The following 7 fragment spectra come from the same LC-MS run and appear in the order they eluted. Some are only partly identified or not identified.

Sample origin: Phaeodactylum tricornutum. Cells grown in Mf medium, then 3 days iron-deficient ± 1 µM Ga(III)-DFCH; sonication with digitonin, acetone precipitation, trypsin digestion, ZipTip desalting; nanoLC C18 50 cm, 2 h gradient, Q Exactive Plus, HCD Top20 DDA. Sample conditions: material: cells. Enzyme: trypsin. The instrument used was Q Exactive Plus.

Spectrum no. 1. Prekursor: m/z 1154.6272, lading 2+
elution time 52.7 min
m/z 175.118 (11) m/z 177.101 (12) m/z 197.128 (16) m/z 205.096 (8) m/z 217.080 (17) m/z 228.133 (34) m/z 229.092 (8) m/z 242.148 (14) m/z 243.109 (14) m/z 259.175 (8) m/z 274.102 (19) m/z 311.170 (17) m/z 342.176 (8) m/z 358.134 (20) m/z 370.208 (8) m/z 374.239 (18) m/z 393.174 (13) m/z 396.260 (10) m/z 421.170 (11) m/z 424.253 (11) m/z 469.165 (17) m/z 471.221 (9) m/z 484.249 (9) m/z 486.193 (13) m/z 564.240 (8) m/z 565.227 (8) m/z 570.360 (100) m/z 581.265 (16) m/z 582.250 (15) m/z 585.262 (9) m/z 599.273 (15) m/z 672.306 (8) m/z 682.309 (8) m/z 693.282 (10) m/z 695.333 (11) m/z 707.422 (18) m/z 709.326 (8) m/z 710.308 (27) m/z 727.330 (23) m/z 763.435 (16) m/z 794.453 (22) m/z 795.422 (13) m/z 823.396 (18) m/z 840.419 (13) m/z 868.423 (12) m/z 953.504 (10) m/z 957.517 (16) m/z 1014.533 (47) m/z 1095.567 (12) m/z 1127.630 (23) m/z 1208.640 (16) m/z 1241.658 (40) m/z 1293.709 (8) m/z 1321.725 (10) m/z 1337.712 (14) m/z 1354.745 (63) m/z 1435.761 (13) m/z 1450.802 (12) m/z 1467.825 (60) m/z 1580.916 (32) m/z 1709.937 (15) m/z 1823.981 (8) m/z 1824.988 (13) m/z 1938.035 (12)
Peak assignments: 374.239 = y3 +NIK | 570.360 = y5 +PV | 707.422 = y6 +H | 794.453 = y7 +S | 957.517 = y8 +Y | 1014.533 = y9 +G | 1127.630 = y10 +L | 1241.658 = y11 +N | 1354.745 = y12 +L | 1467.825 = y13 +I | 1580.916 = y14 +I | 1709.937 = y15 +E | 1823.981 = y16 +N | 1938.035 = y17 +N | 242.148 = b3 +AAV | 370.208 = b4 +Q | 484.249 = b5 +N | 727.330 = b7 +NE | 840.419 = b8 +I | 953.504 = b9 +I | 1293.709 = b12 +LNL | 1337.712 = y12-NH3 | 1450.802 = y13-NH3 | 581.265 = b6-NH3 | 709.326 = b7-H2O | 710.308 = b7-NH3 | 823.396 = b8-NH3 | 197.128 = int. PV | 228.133 = int. VQ | 229.092 = int. NN | 243.109 = int. QN | 311.170 = int. PVN | 342.176 = int. VQN | 358.134 = int. NNE | 424.253 = int. PVNI | 471.221 = int. NNEI | 486.193 = int. QNNE | 1824.988 = y16 iso1
Peptide call: AAVQNNEIILNLGYSHPVNIK selected as M+1
ID confidence: 99%

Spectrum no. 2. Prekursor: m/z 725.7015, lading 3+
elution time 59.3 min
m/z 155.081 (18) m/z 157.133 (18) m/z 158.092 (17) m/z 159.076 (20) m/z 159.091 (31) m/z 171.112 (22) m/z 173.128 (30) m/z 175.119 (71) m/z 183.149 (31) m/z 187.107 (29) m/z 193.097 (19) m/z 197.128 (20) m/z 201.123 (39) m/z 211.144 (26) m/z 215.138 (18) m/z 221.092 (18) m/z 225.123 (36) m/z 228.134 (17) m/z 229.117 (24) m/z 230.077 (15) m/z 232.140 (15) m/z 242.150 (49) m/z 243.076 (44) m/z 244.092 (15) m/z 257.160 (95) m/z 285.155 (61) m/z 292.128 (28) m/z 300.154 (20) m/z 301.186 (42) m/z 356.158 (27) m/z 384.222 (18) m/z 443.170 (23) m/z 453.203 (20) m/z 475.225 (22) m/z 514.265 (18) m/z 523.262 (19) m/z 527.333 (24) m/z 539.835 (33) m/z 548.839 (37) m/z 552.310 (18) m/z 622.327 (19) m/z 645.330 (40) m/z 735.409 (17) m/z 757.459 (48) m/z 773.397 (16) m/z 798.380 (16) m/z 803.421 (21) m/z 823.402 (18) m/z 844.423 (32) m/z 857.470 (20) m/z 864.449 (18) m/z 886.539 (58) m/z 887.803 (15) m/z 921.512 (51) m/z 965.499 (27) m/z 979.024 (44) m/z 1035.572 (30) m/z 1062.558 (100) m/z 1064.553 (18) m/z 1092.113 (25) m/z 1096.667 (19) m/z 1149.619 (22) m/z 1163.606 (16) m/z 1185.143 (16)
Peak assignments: 175.119 = y1 +R | 523.262 = y4 +NAY | 622.327 = y5 +V | 735.409 = y6 +L | 864.449 = y7 +E | 965.499 = y8 +T | 1062.558 = y9 +P | 1163.606 = y10 +T | 285.155 = b2 +[+57.0215]-NI | 384.222 = b3 +V | 158.092 = y1-NH3 | 552.310 = b5-H2O | 257.160 = a2 | 300.154 = int. TPT | 443.170 = int. PGC[+57.0215]Q
Peptide call: [+57.0215]-NIVSVPGC[+57.0215]QTPTELVNAYR
ID confidence: 70%

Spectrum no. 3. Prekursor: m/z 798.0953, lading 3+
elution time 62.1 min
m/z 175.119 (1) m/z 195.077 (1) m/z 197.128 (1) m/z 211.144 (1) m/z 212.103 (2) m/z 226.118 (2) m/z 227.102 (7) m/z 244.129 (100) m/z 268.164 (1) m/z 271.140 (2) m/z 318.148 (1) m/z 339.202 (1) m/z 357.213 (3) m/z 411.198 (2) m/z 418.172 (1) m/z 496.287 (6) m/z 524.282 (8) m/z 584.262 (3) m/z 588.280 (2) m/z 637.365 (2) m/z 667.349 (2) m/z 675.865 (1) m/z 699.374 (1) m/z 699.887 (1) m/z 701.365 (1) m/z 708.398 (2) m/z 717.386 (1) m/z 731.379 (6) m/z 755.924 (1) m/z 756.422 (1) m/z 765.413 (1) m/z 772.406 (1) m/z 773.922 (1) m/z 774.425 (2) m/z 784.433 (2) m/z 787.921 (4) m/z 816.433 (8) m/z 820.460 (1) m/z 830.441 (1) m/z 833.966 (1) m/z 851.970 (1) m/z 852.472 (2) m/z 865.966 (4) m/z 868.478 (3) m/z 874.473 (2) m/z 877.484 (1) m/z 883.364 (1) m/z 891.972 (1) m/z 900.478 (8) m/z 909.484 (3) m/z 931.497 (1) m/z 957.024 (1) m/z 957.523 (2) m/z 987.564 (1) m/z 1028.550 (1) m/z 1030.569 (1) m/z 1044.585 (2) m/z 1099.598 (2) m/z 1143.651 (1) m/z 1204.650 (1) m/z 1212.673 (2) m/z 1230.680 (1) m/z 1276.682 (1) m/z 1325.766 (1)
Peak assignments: 244.129 = y2 +PQ | 357.213 = y3 +L | 271.140 = b3 +AAQ | 418.172 = b4 +M[+15.9949] | 588.280 = b6 +GI | 701.365 = b7 +L | 772.406 = b8 +A | 226.118 = y2-H2O | 227.102 = y2-NH3 | 339.202 = y3-H2O | 411.198 = b5-CH4SO | 524.282 = b6-CH4SO | 637.365 = b7-CH4SO | 708.398 = b8-CH4SO | 211.144 = int. LP | 318.148 = int. M[+15.9949]GI
Peptide call: AAQM[+15.9949]GILALMVH[+57.0215]EQLGVSLLPQ
ID confidence: 20%
Close rivals: AAQM[+15.9949]GILALMVHE[+57.0215]QLGVSLLPQ - 10%; AAQM[+15.9949]GILALM[+57.0215]VHEQLGVSLLPQ - 5%
Too few site-determining ions to place the modification firmly.

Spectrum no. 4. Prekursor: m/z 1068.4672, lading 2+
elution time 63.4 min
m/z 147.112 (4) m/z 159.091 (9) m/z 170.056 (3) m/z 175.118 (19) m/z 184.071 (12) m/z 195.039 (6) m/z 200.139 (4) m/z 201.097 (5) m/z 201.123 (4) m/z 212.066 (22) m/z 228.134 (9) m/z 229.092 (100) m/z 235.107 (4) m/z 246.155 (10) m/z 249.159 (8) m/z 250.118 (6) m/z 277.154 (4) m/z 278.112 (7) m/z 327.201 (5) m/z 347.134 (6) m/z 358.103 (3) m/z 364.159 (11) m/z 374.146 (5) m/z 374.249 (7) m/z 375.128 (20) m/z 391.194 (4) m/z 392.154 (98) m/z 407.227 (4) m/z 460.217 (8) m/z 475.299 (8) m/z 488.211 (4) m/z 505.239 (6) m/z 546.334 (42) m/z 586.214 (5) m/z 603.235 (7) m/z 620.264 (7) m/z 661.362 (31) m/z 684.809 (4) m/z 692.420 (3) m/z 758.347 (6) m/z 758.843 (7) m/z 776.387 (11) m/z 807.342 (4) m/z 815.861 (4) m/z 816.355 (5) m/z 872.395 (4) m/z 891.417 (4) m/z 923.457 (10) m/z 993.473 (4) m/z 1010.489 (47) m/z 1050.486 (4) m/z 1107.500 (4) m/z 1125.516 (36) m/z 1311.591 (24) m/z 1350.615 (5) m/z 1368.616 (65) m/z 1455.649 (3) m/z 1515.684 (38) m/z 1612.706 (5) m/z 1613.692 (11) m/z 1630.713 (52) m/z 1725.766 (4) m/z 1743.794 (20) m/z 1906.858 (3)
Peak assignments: 175.118 = y1 +R | 246.155 = y2 +A | 374.249 = y3 +K | 475.299 = y4 +T | 546.334 = y5 +A | 661.362 = y6 +D | 776.387 = y7 +D | 923.457 = y8 +F | 1010.489 = y9 +S | 1125.516 = y10 +D | 1311.591 = y11 +W | 1368.616 = y12 +G | 684.809 = y12 2+ | 1515.684 = y13 +F | 758.347 = y13 2+ | 1630.713 = y14 +D | 815.861 = y14 2+ | 1743.794 = y15 +I | 872.395 = y15 2+ | 1906.858 = y16 +Y | 229.092 = b2 +NN | 392.154 = b3 +Y | 505.239 = b4 +I | 620.264 = b5 +D | 1107.500 = y10-H2O | 1350.615 = y12-H2O | 1612.706 = y14-H2O | 1613.692 = y14-NH3 | 1725.766 = y15-H2O | 212.066 = b2-NH3 | 374.146 = b3-H2O | 375.128 = b3-NH3 | 488.211 = b4-NH3 | 603.235 = b5-NH3 | 201.097 = a2 | 364.159 = a3 | 200.139 = int. KA | 235.107 = int. SF | 249.159 = int. YI-CO | 250.118 = int. NY-CO | 277.154 = int. YI | 278.112 = int. NY | 391.194 = int. NYI | 159.091 = immonium W | 758.843 = y13 2+ iso1
Peptide call: NNYIDFGWDSFDDATKAR selected as M+1
ID confidence: 90%

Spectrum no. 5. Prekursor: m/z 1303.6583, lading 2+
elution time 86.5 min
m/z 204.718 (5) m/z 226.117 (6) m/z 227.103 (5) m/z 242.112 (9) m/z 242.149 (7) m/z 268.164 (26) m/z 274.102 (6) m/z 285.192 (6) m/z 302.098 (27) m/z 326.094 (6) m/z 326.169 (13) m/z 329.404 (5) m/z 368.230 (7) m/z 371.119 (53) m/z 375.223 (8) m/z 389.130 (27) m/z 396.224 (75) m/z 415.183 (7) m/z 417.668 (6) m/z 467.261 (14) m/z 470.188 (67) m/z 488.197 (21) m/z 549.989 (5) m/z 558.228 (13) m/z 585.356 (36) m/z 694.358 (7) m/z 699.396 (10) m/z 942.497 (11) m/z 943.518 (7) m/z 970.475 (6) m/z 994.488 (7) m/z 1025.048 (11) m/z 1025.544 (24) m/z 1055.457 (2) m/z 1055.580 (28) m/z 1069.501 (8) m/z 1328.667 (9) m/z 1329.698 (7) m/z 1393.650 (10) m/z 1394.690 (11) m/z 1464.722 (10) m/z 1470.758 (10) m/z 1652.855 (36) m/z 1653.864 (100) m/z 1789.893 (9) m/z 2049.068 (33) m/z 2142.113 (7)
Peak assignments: 375.223 = y3 +DIK | 585.356 = y5 +PL | 699.396 = y6 +N | 942.497 = y8 +GW | 1055.580 = y9 +L | 1328.667 = y12 +TGD | 1652.855 = y16 | 302.098 = b2 +[+57.0215]-DE | 389.130 = b3 +S | 488.197 = b4 +V | 371.119 = b3-H2O | 470.188 = b4-H2O | 274.102 = a2 | 226.117 = int. QP | 242.149 = int. LQ | 268.164 = int. VAP | 326.169 = int. PLD | 396.224 = int. PGLQ
Peptide call: [+57.0215]-DESVAPGLQPGGLTGDLGWNPLDIK
ID confidence: 15%
Close rivals: D[+57.0215]ESVAPGLQPGGLTGDLGWNPLDIK - 10%; DE[+57.0215]SVAPGLQPGGLTGDLGWNPLDIK - 10%
Too few site-determining ions to place the modification firmly.

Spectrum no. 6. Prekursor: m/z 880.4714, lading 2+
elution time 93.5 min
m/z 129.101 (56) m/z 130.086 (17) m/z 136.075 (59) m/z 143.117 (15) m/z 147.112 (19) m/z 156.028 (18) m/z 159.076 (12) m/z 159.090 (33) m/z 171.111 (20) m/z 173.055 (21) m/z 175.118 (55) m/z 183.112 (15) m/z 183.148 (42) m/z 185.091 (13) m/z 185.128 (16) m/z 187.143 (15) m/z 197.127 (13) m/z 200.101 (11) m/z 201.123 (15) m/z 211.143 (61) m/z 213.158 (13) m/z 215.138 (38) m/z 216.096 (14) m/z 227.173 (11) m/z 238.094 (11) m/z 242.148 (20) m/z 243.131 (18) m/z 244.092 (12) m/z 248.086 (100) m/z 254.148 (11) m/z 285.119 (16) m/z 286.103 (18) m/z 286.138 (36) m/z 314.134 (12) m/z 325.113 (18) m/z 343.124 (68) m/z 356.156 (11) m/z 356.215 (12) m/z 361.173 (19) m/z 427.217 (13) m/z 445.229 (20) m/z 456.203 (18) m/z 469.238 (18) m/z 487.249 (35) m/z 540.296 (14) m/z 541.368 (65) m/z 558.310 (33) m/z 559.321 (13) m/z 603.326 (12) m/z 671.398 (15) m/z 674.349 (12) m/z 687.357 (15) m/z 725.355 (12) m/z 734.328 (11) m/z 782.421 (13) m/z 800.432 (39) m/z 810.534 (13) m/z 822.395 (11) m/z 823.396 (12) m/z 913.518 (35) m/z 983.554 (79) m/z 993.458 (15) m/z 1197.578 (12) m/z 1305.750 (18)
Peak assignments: 248.086 = y2 +D[+57.0215]G | 361.173 = y3 +L | 734.328 = y8 | 215.138 = b2 +IT | 445.229 = b4 +TE | 558.310 = b5 +L | 671.398 = b6 +I | 800.432 = b7 +E | 913.518 = b8 +I | 197.127 = b2-H2O | 427.217 = b4-H2O | 540.296 = b5-H2O | 782.421 = b7-H2O | 187.143 = a2 | 216.096 = int. SGA | 356.215 = int. ELI
Peptide call: ITTELIEIISGASALD[+57.0215]G
ID confidence: 75%

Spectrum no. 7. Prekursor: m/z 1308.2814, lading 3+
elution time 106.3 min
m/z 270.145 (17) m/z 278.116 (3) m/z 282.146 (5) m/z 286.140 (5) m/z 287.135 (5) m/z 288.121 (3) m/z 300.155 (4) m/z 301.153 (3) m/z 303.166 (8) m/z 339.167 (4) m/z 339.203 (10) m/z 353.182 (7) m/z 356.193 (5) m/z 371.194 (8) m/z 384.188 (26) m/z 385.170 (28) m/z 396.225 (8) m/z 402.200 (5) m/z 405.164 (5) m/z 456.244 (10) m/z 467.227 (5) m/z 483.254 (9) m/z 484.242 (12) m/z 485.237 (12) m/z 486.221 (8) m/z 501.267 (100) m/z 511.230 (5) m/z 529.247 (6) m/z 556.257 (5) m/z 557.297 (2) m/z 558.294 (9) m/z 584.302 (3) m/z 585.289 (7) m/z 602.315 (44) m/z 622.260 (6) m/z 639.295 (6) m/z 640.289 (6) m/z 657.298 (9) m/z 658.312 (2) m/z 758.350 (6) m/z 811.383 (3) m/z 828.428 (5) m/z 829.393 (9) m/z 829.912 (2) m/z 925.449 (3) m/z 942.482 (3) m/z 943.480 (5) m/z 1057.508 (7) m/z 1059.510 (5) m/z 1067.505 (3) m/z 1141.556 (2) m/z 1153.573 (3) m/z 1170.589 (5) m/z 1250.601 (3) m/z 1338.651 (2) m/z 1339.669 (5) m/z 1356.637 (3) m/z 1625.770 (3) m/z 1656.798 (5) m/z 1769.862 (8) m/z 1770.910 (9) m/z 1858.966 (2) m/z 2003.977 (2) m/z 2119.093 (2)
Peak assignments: 303.166 = y3 +ANV | 501.267 = y5 +PT | 602.315 = y6 +T | 529.247 = b5 | 657.298 = b6 +Q | 758.350 = b7 +T | 829.393 = b8 +A | 942.482 = b9 +L | 1057.508 = b10 +D | 1170.589 = b11 +L | 1356.637 = b12 +W | 1656.798 = b14 +KD[+57.0215] | 1769.862 = b15 +I | 2003.977 = b17 +SF | 1059.510 = b18 2+ +N | 286.140 = y3-NH3 | 483.254 = y5-H2O | 484.242 = y5-NH3 | 584.302 = y6-H2O | 585.289 = y6-NH3 | 511.230 = b5-H2O | 639.295 = b6-H2O | 811.383 = b8-H2O | 925.449 = b9-NH3 | 1153.573 = b11-NH3 | 1338.651 = b12-H2O | 270.145 = int. PTA | 278.116 = int. NY | 287.135 = int. TAN | 300.155 = int. ALD | 301.153 = int. KD[+57.0215] | 339.203 = int. PLQ | 371.194 = int. TPTA | 384.188 = int. PTAN | 396.225 = int. GPLQ | 405.164 = int. TSTD
Peptide call: TC[+57.0215]GPLQTALDLWKD[+57.0215]ISFNYTSTDTSDFSVTPTANV
ID confidence: 30%
Close rivals: TC[+57.0215]GPLQTALDLWK[+57.0215]DISFNYTSTDTSDFSVTPTANV - 10%
Too few site-determining ions to place the modification firmly.